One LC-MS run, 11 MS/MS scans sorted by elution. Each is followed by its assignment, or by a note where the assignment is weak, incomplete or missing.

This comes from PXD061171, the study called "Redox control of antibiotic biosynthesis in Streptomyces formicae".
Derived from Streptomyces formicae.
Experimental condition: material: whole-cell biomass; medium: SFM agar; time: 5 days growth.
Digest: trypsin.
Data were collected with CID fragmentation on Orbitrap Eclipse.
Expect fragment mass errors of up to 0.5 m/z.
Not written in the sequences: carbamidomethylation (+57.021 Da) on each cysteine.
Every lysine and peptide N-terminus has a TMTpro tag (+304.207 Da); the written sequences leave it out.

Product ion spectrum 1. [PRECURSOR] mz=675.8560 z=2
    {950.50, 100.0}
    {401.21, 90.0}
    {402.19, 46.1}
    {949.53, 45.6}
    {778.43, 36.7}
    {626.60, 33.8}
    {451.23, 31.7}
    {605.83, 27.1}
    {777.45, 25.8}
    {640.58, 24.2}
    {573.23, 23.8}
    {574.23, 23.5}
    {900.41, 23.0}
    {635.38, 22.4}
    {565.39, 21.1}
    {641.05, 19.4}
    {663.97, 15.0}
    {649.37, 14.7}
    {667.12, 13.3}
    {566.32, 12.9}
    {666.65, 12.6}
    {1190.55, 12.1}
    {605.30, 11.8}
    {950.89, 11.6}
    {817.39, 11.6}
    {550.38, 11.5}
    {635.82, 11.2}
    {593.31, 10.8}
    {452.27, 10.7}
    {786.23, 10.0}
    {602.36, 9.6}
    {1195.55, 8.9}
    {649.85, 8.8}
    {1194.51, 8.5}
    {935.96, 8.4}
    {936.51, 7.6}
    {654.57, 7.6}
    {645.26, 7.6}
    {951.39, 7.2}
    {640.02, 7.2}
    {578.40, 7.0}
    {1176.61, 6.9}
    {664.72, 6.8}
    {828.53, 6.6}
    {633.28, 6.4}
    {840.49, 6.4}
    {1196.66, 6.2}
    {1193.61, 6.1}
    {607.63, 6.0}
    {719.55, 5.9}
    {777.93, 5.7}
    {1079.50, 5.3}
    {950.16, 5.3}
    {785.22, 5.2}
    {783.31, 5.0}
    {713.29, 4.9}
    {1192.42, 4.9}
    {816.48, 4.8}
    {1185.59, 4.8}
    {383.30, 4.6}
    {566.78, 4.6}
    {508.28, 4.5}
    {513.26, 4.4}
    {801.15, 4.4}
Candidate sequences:
  FLPDGDPER via the M+1 peak - 95%
Intensity explained: 24% | Backbone bonds with an ion: 4 of 8 | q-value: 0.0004 | Source protein: 6-phosphogluconolactonase (pgl, A0A291Q556) | Protein's organism: Streptomyces formicae
Annotated peaks: y3-H2O at 383.30, y3 at 401.21, b1 at 452.27, b2 at 565.39, y5 at 573.23, prec-H2O(2+) at 666.65, b4 at 777.45, b5-H2O at 816.48, b6 at 949.53

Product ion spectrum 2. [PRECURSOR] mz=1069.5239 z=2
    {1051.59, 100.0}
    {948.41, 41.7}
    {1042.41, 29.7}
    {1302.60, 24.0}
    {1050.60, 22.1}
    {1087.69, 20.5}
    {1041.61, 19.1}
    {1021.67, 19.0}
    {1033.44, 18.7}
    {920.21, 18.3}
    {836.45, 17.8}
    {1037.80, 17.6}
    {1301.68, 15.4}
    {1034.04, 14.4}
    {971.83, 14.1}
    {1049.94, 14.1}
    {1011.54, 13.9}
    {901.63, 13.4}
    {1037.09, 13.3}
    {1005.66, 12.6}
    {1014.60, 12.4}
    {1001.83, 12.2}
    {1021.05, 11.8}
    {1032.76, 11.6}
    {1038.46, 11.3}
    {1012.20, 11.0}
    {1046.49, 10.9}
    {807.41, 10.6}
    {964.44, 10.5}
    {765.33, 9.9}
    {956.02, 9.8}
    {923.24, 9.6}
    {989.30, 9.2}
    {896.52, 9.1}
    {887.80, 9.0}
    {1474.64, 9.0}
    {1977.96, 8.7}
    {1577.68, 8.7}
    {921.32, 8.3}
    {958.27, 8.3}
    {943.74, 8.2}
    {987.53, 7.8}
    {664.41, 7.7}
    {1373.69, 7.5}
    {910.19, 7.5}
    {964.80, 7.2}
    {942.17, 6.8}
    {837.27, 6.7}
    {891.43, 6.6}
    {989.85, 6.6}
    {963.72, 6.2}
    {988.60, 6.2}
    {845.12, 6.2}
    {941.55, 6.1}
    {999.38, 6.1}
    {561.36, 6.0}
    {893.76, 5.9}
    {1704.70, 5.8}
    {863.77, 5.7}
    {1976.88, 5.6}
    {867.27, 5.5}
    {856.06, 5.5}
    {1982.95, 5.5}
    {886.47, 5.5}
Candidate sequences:
  ETETAPQWLTDEEQR via the M+1 peak - 35%
  ETETAPQ[Deamidated]WLTDEEQR - 5%
The 1 Da shift has two readings: isotope or deamidation.
Annotated peaks (top candidate): y4 at 561.36, b3 at 664.41, b4 at 765.33, b5 at 836.45, b5 13C at 837.27, y10 at 1301.68

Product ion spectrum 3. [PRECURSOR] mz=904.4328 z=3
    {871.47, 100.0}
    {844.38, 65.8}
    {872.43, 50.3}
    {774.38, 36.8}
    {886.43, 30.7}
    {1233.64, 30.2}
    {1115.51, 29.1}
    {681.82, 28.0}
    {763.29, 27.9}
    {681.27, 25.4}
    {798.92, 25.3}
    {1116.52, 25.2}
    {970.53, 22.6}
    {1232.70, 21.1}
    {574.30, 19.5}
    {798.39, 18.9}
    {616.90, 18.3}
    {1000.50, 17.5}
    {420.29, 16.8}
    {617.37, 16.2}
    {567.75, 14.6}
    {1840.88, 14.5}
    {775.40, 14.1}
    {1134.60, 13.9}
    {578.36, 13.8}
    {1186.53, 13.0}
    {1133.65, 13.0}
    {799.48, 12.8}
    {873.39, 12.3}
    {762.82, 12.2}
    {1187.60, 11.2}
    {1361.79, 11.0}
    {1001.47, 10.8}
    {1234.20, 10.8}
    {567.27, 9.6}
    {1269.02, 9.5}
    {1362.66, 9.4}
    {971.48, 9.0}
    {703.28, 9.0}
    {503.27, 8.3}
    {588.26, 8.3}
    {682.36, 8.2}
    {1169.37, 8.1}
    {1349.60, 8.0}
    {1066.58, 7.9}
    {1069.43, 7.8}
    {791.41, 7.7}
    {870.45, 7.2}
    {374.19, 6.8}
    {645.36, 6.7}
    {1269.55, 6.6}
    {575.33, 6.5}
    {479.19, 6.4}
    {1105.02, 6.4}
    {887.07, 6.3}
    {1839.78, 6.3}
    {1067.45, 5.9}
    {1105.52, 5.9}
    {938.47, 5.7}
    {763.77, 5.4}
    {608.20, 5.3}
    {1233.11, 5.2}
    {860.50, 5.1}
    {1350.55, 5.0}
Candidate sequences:
  DPGAEPVYVEYADEPAEAEGAAR via the M+1 peak - 99%
Intensity explained: 51% | Backbone bonds with an ion: 14 of 22 | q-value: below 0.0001 | Source protein: ATP-dependent DNA helicase UvrD2 (KY5_5308, A0A291QFN6) | Protein's organism: Streptomyces formicae
Annotated peaks: y4 at 374.19, b1 at 420.29, y5 at 503.27, b8(2+) at 567.27, y6 or b3 at 574.30, b9(2+) at 616.90, b4 at 645.36, y7 at 703.28, b11(2+) at 763.29, y8 or b5 at 774.38, b12(2+) at 798.39, y9 or b6 at 871.47, b7 at 970.53, b7 13C at 971.48, y10 at 1000.50, y10 13C at 1001.47, b18(2+) at 1105.02, a8 at 1105.52, y11 at 1115.51, y11 13C at 1116.52, b8 at 1133.65, b19(2+) at 1169.37, y12 at 1186.53, y12 13C at 1187.60, b9 at 1232.70, b21(2+) at 1233.11, b22(2+) at 1269.02, y13 at 1349.60, y13 13C at 1350.55, b10 at 1361.79, b10 13C at 1362.66

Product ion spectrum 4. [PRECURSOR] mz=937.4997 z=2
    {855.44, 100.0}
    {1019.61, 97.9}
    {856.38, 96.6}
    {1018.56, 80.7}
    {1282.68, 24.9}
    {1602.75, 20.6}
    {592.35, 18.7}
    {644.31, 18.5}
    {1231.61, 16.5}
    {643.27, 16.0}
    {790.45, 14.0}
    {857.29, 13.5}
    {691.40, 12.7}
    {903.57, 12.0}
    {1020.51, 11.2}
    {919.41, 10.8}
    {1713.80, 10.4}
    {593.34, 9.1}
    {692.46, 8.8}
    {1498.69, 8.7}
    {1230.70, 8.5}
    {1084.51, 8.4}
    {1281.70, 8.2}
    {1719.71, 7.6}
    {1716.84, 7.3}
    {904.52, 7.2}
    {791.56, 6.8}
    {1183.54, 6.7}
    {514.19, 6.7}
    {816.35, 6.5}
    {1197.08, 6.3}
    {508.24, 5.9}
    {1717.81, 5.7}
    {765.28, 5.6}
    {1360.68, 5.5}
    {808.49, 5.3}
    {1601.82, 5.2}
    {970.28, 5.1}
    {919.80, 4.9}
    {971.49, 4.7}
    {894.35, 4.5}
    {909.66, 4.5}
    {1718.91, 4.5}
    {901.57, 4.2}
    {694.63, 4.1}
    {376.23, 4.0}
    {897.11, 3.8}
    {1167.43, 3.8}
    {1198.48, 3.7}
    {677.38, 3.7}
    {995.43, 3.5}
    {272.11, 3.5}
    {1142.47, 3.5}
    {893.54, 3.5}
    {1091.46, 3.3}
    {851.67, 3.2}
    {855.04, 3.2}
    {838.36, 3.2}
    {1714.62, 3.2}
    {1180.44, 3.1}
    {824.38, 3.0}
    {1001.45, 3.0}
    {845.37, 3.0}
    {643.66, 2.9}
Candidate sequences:
  ATDVVLDPDELEPR via the M+1 peak - 99%
Intensity explained: 39% | Backbone bonds with an ion: 9 of 13 | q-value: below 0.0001 | Source protein: Molecular chaperone Hsp90 (KY5_3622c, A0A291QA26) | Protein's organism: Streptomyces formicae
Annotated peaks: y2 at 272.11, b1 at 376.23, y4 at 514.19, b3 at 592.35, b3 13C at 593.34, y5 at 643.27, b4 at 691.40, b5 at 790.45, b5 13C at 791.56, y7-NH3 at 838.36, y7 at 855.44, b6 at 903.57, b6 13C at 904.52, b7 at 1018.56, b9 at 1230.70, y11 at 1281.70, b12 at 1601.82

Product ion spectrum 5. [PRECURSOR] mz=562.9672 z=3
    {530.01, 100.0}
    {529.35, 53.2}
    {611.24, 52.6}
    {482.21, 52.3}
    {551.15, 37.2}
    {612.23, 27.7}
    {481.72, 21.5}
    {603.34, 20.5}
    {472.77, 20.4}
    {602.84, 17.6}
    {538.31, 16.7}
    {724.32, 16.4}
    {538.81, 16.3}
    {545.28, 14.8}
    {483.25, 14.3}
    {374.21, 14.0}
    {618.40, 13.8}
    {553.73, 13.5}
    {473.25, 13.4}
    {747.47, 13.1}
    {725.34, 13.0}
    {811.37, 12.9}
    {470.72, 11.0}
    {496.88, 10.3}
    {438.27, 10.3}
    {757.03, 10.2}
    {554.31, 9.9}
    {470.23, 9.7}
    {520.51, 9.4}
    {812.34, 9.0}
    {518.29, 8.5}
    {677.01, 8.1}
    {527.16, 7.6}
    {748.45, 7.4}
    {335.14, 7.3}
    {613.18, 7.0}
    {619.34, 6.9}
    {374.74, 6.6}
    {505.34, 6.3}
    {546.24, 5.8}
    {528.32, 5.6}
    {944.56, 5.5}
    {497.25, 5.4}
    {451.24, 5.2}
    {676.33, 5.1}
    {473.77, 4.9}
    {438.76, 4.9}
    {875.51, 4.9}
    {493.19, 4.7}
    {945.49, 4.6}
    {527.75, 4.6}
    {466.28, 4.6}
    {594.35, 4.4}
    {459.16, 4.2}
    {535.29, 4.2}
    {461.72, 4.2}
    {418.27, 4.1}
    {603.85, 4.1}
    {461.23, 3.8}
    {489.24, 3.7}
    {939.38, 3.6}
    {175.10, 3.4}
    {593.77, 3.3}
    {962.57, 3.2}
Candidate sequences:
  LSLEQSLEFCR via the M+1 peak - 99%
Intensity explained: 52% | Backbone bonds with an ion: 10 of 10 | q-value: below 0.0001
Annotated peaks: y1 at 175.10, y2 at 335.14, b4(2+) at 374.21, b1 at 418.27, b5(2+) at 438.27, y7-H2O(2+) at 461.23, y7(2+) at 470.72, b6-H2O(2+) at 472.77, b6(2+) at 481.72, y3 at 482.21, y3 13C at 483.25, b2 at 505.34, b7-H2O(2+) at 529.35, b7(2+) at 538.31, b8(2+) at 602.84, y4 at 611.24, y4 13C at 612.23, b3 at 618.40, b3 13C at 619.34, b9(2+) at 676.33, y5 at 724.32, b4 at 747.47, b4 13C at 748.45, y6 at 811.37, b5 at 875.51, y7 at 939.38, b6-H2O at 944.56, b6 at 962.57

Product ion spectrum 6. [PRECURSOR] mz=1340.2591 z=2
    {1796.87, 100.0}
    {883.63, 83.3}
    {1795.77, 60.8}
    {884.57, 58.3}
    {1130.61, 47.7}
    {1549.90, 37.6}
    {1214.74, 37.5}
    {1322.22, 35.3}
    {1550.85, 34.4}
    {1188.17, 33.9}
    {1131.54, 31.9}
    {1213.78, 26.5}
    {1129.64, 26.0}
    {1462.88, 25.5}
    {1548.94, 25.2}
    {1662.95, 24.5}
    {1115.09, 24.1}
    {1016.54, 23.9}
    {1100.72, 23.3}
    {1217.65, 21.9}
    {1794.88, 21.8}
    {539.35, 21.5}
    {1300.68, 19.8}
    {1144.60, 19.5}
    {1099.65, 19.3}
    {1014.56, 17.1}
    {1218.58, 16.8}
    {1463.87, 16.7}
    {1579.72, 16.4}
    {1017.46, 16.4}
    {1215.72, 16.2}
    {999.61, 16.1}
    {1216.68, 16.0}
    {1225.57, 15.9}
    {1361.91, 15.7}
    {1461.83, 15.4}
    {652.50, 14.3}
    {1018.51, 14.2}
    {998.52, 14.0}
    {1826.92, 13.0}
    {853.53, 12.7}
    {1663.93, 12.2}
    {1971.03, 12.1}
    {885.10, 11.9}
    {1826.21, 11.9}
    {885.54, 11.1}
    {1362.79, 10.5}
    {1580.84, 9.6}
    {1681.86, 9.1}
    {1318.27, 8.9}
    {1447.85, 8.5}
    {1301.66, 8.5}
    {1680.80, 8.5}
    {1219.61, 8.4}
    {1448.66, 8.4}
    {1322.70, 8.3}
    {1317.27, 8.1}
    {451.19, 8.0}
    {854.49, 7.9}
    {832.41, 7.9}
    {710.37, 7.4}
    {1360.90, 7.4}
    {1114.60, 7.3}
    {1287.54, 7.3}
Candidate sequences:
  SFLGGSYLSTFN[Deamidated]TDKK via the M+1 peak - 65%
  SFLGGSYLSTFNTDKK via the M+2 peak - 20%
The 1 Da shift has two readings: isotope or deamidation.
Source protein: Sugar ABC transporter, sugar-binding protein (KY5_1999c, A0A291Q6B2) | Protein's organism: Streptomyces formicae
Annotated peaks (top candidate): y1 at 451.19, b2 at 539.35, b3 at 652.50, y9(2+) at 832.41, b6 at 853.53, b6 13C at 854.49, y2 at 883.63, y2 13C at 884.57, b7-H2O at 998.52, b7 at 1016.54, b7 13C at 1017.46, y4 at 1099.65, b15(2+) at 1114.60, b8 at 1129.64, y15(2+) at 1144.60, y5 at 1214.74, y5 13C at 1215.72, b9 at 1216.68, y6 at 1361.91, y6 13C at 1362.79, y7 at 1462.88, y7 13C at 1463.87, y8 at 1549.90, y8 13C at 1550.85, b12 at 1579.72, b12 13C at 1580.84, y9 at 1662.95, y9 13C at 1663.93, b13 at 1680.80, b13 13C at 1681.86, b14 at 1795.77

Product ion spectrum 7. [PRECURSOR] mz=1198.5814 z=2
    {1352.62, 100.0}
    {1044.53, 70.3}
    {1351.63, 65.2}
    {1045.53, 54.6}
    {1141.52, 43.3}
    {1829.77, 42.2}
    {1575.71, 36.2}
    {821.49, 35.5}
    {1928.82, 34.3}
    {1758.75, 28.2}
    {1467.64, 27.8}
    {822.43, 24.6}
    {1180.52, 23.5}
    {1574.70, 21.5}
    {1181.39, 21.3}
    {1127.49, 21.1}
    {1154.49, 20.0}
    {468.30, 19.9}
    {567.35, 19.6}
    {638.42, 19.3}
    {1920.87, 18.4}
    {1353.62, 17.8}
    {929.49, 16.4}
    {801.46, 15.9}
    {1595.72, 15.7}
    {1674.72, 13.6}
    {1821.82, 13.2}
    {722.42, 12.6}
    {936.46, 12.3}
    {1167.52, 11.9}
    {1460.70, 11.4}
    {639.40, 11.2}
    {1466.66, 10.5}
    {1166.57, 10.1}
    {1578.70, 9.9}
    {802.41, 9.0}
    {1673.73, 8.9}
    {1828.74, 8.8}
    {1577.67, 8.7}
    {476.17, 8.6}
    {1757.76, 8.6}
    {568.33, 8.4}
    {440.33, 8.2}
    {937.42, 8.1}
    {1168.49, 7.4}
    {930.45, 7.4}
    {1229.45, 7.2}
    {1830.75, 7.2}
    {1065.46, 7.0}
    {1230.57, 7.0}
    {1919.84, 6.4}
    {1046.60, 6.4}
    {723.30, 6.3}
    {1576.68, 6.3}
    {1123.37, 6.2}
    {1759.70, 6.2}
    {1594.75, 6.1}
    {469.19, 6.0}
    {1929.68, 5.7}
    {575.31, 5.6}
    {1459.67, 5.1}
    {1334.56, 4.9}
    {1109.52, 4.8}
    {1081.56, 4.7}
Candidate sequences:
  YVAYQDGQ[Deamidated]TEDVFVWDR - 50%
  YVAYQDGQTEDVFVWDR via the M+1 peak - 30%
  YVAYQ[Deamidated]DGQTEDVFVWDR - 10%
The 1 Da shift has two readings: isotope or deamidation.
Source protein: Uncharacterized protein (KY5_6637c, A0A291QJN8) | Protein's organism: Streptomyces formicae
Annotated peaks (top candidate): a1 at 440.33, b1 at 468.30, b1 13C at 469.19, y3 at 476.17, b2 at 567.35, b2 13C at 568.33, y4 at 575.31, b3 at 638.42, y5 at 722.42, y5 13C at 723.30, b4 at 801.46, b4 13C at 802.41, y6 at 821.49, b5 at 929.49, b5 13C at 930.45, y7 at 936.46, y7 13C at 937.42, b6 at 1044.53, b6 13C at 1045.53, y8 at 1065.46, y9 at 1166.57, b8 at 1230.57, y11-H2O at 1334.56, y11 at 1352.62, y11 13C at 1353.62, b10 at 1460.70, y12 at 1467.64, b11 at 1575.71, b11 13C at 1576.68, y13-H2O at 1577.67, y13-NH3 at 1578.70, y13 at 1595.72, b12 at 1674.72, y14 at 1758.75, y14 13C at 1759.70, b13 at 1821.82, y15 at 1829.77, y15 13C at 1830.75, b14 at 1920.87, y16 at 1928.82, y16 13C at 1929.68

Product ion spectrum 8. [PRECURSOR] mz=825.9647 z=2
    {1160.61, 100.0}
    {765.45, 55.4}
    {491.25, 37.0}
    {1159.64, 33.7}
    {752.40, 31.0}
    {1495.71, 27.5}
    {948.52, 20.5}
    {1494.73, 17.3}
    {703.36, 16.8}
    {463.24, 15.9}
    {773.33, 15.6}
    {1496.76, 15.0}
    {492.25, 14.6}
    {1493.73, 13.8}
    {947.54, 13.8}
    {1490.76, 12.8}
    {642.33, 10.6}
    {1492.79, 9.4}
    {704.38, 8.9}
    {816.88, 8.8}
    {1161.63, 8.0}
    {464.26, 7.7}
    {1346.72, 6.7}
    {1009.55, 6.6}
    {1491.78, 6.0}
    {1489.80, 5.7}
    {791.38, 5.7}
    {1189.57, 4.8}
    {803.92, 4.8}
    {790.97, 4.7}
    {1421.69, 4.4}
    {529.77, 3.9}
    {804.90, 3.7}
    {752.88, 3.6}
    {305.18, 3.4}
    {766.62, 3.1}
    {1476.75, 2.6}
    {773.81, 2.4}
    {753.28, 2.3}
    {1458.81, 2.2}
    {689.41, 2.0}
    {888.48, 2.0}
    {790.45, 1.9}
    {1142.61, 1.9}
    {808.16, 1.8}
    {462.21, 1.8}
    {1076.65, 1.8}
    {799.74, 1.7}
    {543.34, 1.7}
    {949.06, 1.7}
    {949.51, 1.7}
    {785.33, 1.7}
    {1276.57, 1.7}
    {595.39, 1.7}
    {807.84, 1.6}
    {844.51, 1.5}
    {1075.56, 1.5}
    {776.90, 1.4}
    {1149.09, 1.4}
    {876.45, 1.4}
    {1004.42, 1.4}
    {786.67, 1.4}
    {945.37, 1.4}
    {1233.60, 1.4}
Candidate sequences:
  WPDATSLLSTVR via the M+1 peak - 65%
Annotated peaks: a1 at 463.24, b1 at 491.25, b1 13C at 492.25, b3 at 703.36, b3 13C at 704.38, y9 at 947.54, b7 at 1075.56, y11 at 1159.64, a8 at 1160.61, b11-NH3 at 1458.81

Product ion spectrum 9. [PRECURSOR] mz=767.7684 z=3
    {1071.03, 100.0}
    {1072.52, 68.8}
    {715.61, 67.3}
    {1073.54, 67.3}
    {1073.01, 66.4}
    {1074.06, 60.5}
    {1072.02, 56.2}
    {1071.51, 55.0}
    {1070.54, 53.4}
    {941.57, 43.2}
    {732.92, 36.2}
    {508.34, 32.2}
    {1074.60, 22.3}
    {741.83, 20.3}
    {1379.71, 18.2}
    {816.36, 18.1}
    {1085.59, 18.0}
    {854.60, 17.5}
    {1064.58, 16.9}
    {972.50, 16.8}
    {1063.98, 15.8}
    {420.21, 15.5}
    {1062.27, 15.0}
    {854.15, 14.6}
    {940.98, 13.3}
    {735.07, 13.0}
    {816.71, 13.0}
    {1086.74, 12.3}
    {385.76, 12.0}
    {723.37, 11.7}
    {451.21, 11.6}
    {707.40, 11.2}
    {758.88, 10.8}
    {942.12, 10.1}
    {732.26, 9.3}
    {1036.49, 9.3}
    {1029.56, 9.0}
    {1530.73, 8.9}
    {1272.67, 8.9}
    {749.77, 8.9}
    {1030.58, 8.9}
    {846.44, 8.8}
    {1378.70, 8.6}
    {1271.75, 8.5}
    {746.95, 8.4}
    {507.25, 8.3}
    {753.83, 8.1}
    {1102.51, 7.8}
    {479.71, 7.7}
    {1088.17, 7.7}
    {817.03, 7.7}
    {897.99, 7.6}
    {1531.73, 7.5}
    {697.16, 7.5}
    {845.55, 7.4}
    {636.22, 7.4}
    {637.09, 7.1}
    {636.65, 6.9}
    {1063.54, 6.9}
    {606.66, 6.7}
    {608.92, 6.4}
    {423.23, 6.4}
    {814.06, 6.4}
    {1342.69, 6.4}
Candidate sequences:
  DSPAGLLAWISDKYR via the M+1 peak - 90%
Intensity explained: 16% | Backbone bonds with an ion: 10 of 14 | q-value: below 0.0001 | Source protein: Epoxide hydrolase (KY5_0284c, A0A291Q137) | Protein's organism: Streptomyces formicae
Annotated peaks: y3(2+) at 385.76, b1 at 420.21, b6(2+) at 423.23, b7(2+) at 479.71, b2 at 507.25, y7(2+) at 636.22, b5 at 732.26, b6 at 845.55, y13(2+) at 897.99, y14(2+) at 940.98, y5 at 972.50, b8 at 1029.56, b14(2+) at 1063.98, y6 at 1085.59, y6 13C at 1086.74, y7 at 1271.75, y8 at 1342.69, b12 at 1530.73, b12 13C at 1531.73

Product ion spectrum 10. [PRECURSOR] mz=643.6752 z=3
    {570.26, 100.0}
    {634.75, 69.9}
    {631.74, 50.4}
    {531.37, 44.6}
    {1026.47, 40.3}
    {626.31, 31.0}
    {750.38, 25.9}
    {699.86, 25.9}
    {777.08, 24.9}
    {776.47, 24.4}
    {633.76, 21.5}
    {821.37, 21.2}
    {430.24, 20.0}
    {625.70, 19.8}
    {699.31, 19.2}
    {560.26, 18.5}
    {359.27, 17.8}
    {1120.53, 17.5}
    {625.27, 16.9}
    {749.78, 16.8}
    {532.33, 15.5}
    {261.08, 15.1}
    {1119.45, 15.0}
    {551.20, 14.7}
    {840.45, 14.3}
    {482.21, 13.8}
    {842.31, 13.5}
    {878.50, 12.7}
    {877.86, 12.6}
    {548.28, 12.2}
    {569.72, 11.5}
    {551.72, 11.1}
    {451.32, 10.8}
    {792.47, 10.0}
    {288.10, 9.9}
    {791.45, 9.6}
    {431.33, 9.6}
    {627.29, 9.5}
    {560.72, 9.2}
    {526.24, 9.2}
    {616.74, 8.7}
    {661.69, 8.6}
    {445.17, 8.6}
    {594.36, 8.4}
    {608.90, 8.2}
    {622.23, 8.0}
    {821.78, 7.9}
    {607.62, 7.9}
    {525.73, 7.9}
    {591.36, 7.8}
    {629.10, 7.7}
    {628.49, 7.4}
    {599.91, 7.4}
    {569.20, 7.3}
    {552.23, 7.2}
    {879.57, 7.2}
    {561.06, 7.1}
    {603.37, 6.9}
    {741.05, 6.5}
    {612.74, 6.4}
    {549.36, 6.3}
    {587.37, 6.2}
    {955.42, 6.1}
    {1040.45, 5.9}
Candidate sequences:
  WLDDESSFITAALR via the M+1 peak - 90%
Intensity explained: 27% | Backbone bonds with an ion: 8 of 13 | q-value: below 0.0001
Annotated peaks: y2 at 288.10, y3 at 359.27, y4 at 430.24, y5 at 531.37, y5 13C at 532.33, y10(2+) at 548.28, b7-H2O(2+) at 560.26, b7(2+) at 569.72, b9(2+) at 699.31, b10-H2O(2+) at 741.05, b10(2+) at 749.78, b11-H2O(2+) at 776.47, y7 at 791.45, b12(2+) at 821.37, b13(2+) at 877.86, y8 at 878.50, y8 13C at 879.57

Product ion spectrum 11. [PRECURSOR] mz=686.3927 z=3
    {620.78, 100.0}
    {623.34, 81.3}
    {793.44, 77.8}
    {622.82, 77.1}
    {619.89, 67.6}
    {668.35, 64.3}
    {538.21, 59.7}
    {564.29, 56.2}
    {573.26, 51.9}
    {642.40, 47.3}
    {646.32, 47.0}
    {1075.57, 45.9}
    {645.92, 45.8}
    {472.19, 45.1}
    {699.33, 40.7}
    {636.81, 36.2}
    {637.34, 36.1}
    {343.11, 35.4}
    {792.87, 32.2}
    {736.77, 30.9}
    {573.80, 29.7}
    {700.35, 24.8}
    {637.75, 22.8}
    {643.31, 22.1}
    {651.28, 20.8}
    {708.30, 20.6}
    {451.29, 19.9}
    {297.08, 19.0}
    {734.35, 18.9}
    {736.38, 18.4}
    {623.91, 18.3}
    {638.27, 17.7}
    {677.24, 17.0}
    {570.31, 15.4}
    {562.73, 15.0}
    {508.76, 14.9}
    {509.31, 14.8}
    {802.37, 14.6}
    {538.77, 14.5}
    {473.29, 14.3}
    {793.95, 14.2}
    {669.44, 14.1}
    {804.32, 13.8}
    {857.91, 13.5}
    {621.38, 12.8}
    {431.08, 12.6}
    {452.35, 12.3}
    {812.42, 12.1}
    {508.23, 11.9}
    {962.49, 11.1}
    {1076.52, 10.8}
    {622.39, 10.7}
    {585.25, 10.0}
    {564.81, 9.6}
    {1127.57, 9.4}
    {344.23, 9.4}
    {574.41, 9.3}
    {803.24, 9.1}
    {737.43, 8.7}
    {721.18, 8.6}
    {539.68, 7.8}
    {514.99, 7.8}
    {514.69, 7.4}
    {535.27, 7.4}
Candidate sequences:
  GDIDVIVEVIGGIEPAR via the M+1 peak - 99%
Intensity explained: 36% | Backbone bonds with an ion: 10 of 16 | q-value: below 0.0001 | Source protein: Homoserine dehydrogenase (KY5_5472, A0A291QFA9) | Protein's organism: Streptomyces formicae
Annotated peaks: y3 at 343.11, y4 at 472.19, y4 13C at 473.29, b8-H2O(2+) at 564.29, y11(2+) at 570.31, b8(2+) at 573.26, y5 at 585.25, b9(2+) at 623.34, y6 at 642.40, y6 13C at 643.31, y7 at 699.33, b11(2+) at 708.30, y14(2+) at 734.35, b12(2+) at 736.77, b13(2+) at 793.44, b5 at 804.32, y8 at 812.42, b14(2+) at 857.91, b8-H2O at 1127.57